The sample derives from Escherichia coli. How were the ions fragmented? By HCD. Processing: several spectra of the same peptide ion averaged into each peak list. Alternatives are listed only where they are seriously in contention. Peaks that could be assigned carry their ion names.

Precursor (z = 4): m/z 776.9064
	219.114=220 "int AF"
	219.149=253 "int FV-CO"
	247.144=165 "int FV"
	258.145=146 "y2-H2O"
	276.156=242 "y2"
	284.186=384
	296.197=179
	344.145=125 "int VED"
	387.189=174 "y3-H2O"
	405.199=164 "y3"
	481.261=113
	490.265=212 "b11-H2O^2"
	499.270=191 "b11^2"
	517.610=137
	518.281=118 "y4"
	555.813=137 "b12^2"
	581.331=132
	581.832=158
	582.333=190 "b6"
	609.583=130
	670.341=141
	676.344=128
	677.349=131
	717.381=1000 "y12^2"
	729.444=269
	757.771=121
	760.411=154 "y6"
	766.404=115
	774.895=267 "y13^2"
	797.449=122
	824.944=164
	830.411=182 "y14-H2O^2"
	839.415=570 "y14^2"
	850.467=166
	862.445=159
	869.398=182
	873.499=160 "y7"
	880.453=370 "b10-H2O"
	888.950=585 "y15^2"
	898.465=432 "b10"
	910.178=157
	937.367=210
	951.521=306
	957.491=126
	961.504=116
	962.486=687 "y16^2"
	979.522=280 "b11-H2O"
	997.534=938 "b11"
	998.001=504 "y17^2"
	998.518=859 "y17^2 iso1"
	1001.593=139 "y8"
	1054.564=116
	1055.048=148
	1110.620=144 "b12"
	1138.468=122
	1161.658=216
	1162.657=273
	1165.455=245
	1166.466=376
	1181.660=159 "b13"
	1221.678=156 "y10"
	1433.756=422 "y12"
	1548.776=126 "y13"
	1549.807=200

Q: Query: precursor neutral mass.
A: Neutral mass: 3103.596 Da; formula: (m/z − 1.00728) × 4.

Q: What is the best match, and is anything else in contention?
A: {"EAGPVKGGTTVIAFVEDPDGYKIELIEEK": "99%"}

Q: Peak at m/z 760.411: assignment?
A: m/z 760.411 represents y6, namely the last 6 residues (ELIEEK), charge 1+.

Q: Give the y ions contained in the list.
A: y2, y3, y4, y6, y7, y8, y10, y12, y13, y14, y15, y16 and y17.